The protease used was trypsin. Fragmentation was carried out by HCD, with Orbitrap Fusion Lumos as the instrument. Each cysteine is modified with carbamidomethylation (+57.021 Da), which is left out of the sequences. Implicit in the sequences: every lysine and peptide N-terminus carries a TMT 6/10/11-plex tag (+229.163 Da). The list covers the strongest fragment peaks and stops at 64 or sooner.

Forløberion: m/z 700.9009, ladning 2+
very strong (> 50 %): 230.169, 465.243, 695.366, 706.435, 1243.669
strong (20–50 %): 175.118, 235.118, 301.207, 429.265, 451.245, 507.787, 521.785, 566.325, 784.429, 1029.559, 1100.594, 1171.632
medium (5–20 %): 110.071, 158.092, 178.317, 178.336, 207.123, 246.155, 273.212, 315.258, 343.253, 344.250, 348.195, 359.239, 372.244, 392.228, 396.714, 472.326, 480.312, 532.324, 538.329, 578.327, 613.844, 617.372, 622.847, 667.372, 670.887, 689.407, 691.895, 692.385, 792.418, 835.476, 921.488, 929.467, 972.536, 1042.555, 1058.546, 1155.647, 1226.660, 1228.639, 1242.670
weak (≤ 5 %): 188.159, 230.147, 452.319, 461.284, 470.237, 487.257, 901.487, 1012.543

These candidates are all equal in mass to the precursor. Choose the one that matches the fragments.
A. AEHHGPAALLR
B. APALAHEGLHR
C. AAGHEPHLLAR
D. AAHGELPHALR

Answer: C

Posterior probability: 99%
Peaks accounted for: y6+ 706.435, b5+ 695.366, cleaved tag 230.169, b7++ 465.243, y10+ 1100.594, y1+ 175.118, b1+ 301.207, b4+ 566.325, b8++ 521.785, internal PH 235.118, y9+ 1029.559, b3+ 429.265, a4+ 538.329, a1+ 273.212, b9++ 578.327, b2+ 372.244, a5+ 667.372, internal PH-CO 207.123, y7+ 835.476, parent-NH3++ 692.385, b10++ 613.844, y6-NH3+ 689.407, y8+ 972.536, imm(H) 110.071, parent-H2O++ 691.895, b9+ 1155.647, b6++ 396.714, b8+ 1042.555, internal PHLLA 532.324, y3+ 359.239, y4+ 472.326, a2+ 344.250, y2+ 246.155, y1-NH3+ 158.092, b6+ 792.418, internal PHLL 461.284